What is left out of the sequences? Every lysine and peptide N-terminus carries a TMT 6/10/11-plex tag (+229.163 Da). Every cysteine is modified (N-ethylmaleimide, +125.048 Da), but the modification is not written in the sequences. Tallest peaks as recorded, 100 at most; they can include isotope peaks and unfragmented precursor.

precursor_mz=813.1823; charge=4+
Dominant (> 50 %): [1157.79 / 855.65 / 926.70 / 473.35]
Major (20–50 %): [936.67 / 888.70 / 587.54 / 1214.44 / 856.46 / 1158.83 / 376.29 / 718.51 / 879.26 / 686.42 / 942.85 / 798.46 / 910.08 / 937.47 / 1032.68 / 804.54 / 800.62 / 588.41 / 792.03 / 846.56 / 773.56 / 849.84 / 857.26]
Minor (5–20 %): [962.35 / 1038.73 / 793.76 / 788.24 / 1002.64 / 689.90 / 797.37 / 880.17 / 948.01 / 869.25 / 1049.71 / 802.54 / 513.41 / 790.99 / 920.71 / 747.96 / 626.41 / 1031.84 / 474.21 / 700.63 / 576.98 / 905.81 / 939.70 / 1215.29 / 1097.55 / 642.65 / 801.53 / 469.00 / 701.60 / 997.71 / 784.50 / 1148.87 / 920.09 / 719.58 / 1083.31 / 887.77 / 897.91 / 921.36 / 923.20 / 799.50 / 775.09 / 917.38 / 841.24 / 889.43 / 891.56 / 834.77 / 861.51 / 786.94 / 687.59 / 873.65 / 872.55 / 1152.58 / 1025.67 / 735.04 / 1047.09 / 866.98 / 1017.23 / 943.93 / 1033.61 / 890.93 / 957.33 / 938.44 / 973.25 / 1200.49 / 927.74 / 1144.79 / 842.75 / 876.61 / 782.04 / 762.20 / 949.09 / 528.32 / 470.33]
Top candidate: KFVLCPECENPETDLHVNPK (prob. 0.99)
Mods: only the fixed ones; Calculated mass: 3248.6818 Da; Precursor mass error: +5.6 ppm; Backbone bonds with an ion: 8 of 19; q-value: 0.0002; Protein: Eukaryotic translation initiation factor 5 (Eif5, P59325); Protein positions: 95-114; Species: Mus musculus; Measured neutral mass: 3248.700 Da
Labelled peaks: {"376.29": "y_1", "473.35": "y_2", "474.21": "y_2 isotope", "587.54": "b_1 or y_3", "686.42": "y_4", "687.59": "y_4 isotope", "689.90": "y_10++", "855.65": "b_16+++", "888.70": "y_19+++ or b_17+++", "926.70": "b_18+++", "936.67": "y_6", "937.47": "y_6 isotope", "1038.73": "y_15++", "1049.71": "b_12++", "1152.58": "y_16++ or y_8", "1157.79": "b_14++", "1214.44": "b_15++"}

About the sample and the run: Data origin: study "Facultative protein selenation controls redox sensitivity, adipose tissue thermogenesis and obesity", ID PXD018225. The specimen is from Mus musculus. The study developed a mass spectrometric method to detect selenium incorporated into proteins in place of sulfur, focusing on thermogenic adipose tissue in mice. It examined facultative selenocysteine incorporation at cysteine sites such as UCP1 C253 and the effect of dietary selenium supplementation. The sample was digested using trypsin. Instrument and fragmentation method: LTQ Orbitrap Velos, CID. MS2 resolution: low (0.5 m/z tolerance).